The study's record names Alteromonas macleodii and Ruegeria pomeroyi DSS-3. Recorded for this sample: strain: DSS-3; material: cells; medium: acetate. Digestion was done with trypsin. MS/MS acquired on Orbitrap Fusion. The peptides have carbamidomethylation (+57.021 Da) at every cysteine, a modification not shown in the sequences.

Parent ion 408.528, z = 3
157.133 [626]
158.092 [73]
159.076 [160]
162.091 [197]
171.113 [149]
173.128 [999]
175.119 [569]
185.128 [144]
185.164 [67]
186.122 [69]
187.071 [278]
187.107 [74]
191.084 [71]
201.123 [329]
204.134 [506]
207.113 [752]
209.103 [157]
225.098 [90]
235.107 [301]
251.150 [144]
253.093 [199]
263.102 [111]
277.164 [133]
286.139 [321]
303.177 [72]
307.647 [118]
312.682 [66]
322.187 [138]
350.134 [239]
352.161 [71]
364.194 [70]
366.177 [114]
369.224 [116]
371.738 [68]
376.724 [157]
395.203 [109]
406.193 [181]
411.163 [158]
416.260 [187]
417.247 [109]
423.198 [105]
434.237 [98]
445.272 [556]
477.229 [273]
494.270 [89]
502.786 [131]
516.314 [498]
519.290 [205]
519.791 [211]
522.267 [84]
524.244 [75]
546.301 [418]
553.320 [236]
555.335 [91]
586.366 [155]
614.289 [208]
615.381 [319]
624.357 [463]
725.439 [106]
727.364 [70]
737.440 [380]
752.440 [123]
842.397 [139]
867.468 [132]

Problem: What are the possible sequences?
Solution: FSFDLHASDGK (very high, 99%)

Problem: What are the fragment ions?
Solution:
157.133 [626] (?)
158.092 [73] (?)
159.076 [160] (?)
162.091 [197] (?)
171.113 [149] (?)
173.128 [999] (?)
175.119 [569] (?)
185.128 [144] (?)
185.164 [67] (?)
186.122 [69] (y(2)-H2O+)
187.071 [278] (?)
187.107 [74] (y(2)-NH3+)
191.084 [71] (?)
201.123 [329] (?)
204.134 [506] (y(2)+)
207.113 [752] (a(2)+)
209.103 [157] (?)
225.098 [90] (?)
235.107 [301] (b(2)+)
251.150 [144] (?)
253.093 [199] (?)
263.102 [111] (?)
277.164 [133] (?)
286.139 [321] (?)
303.177 [72] (?)
307.647 [118] (y(6)++)
312.682 [66] (?)
322.187 [138] (?)
350.134 [239] (?)
352.161 [71] (?)
364.194 [70] (y(7)++)
366.177 [114] (?)
369.224 [116] (?)
371.738 [68] (?)
376.724 [157] (?)
395.203 [109] (?)
406.193 [181] (y(4)+)
411.163 [158] (?)
416.260 [187] (?)
417.247 [109] (?)
423.198 [105] (?)
434.237 [98] (?)
445.272 [556] (?)
477.229 [273] (y(5)+)
494.270 [89] (?)
502.786 [131] (?)
516.314 [498] (?)
519.290 [205] (?)
519.791 [211] (?)
522.267 [84] (?)
524.244 [75] (?)
546.301 [418] (?)
553.320 [236] (?)
555.335 [91] (?)
586.366 [155] (?)
614.289 [208] (y(6)+)
615.381 [319] (?)
624.357 [463] (?)
725.439 [106] (?)
727.364 [70] (y(7)+)
737.440 [380] (?)
752.440 [123] (?)
842.397 [139] (y(8)+)
867.468 [132] (?)
Likely interfering peptide: ALGIDHVVLER, charge 3, m/z 407.90; its peaks: y(1)+ 175.12, b(2)+ 185.13, y(3)+ 417.25, y(4)+ 516.31, y(5)+ 615.38, y(6)+ 752.44, y(7)+ 867.47